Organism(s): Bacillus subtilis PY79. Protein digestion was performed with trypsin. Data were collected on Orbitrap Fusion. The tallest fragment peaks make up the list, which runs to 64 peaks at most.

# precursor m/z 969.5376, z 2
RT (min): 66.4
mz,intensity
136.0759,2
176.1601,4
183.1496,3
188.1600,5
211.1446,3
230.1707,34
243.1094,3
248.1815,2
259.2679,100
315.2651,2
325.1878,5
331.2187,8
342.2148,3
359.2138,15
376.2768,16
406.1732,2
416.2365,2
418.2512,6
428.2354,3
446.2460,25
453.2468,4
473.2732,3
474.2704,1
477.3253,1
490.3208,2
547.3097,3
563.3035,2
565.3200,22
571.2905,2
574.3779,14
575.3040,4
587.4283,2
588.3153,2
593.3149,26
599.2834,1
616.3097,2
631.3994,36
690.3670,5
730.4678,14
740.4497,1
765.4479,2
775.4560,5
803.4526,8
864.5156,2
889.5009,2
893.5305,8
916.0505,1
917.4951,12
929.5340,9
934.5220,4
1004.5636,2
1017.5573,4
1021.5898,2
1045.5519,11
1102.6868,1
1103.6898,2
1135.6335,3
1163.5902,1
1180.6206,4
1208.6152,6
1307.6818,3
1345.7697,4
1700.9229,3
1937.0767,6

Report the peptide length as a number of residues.
Residue count: 13.

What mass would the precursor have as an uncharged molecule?
Using (m/z − 1.00728) × 2, the mass is 1937.061 Da.

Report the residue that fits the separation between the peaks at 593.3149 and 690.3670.
The gap equals 97.0521 and corresponds to proline (P), which has a residue mass of 97.0528.

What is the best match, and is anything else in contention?
(+229.16)-ESFPLNQYVGPTK(+229.16) (prob. 99%)

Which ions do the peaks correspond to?
136.0759  immonium Y
183.1496  int PL-CO
211.1446  int PL
230.1707  cleaved tag
243.1094  int NQ
325.1878  int PLN
331.2187  a(1)
359.2138  b(1)
376.2768  y(1)
406.1732  int NQY
418.2512  a(2)
428.2354  b(2)-H2O
446.2460  b(2)
453.2468  int PLNQ
477.3253  y(2)
565.3200  a(3)
574.3779  y(3)
575.3040  b(3)-H2O
593.3149  b(3)
616.3097  int PLNQY
631.3994  y(4)
690.3670  b(4)
730.4678  y(5)
775.4560  a(5)
803.4526  b(5)
889.5009  a(6)
893.5305  y(6)
917.4951  b(6)
1004.5636  y(7)-NH3
1017.5573  a(7)
1021.5898  y(7)
1045.5519  b(7)
1135.6335  y(8)
1180.6206  a(8)
1208.6152  b(8)
1307.6818  b(9)
1345.7697  y(10)

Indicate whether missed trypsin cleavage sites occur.
None were missed.

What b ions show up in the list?
b1, b2, b3, b4, b5, b6, b7, b8 and b9.

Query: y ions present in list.
y1, y2, y3, y4, y5, y6, y7, y8 and y10.

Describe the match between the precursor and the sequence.
The m/z calculates to 969.5405, so the error is -3.0 ppm.